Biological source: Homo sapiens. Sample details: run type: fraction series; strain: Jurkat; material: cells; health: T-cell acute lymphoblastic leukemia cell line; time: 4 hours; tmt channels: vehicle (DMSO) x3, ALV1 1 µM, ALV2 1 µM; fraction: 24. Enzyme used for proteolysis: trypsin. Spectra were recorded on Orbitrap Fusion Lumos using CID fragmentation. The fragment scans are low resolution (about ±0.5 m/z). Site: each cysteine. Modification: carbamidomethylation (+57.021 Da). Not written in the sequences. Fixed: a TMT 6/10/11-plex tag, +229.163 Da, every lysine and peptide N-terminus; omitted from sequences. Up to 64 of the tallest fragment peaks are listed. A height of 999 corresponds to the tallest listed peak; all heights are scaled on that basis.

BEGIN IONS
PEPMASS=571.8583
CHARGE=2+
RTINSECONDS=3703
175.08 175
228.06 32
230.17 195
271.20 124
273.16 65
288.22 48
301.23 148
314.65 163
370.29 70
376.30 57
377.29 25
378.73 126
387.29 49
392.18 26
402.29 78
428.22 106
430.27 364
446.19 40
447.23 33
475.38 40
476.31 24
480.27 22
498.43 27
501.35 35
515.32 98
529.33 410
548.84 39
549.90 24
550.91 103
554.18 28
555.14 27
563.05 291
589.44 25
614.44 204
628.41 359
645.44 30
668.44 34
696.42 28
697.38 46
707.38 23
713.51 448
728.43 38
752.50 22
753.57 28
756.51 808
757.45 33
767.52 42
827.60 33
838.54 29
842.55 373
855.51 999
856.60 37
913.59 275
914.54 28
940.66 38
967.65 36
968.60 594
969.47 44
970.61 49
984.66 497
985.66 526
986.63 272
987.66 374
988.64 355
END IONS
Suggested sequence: AEVVQVIR (secure)
PTMs: only the fixed ones; Mass error: -0.1 ppm; Matched intensity: 61%; Bond coverage: 7 of 7; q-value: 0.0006; Protein match: Coiled-coil domain-containing protein 86 (CCDC86, Q9H6F5); Species: Homo sapiens; Measured neutral mass: 1141.702 Da; Residues the ladder does not order: none
Marked peaks: 175.08: y_1, 271.20: y_2-NH3, 273.16: a_1, 288.22: y_2, 301.23: b_1, 370.29: y_3-NH3, 387.29: y_3, 402.29: a_2, 430.27: b_2, 501.35: a_3, 515.32: y_4, 529.33: b_3, 563.05: precursor-H2O^2, 614.44: y_5, 628.41: b_4, 696.42: y_6-NH3, 713.51: y_6, 728.43: a_5, 756.51: b_5, 757.45: b_5 M+1, 838.54: b_6-NH3, 842.55: y_7, 855.51: b_6, 856.60: b_6 M+1, 940.66: a_7, 968.60: b_7, 969.47: b_7 M+1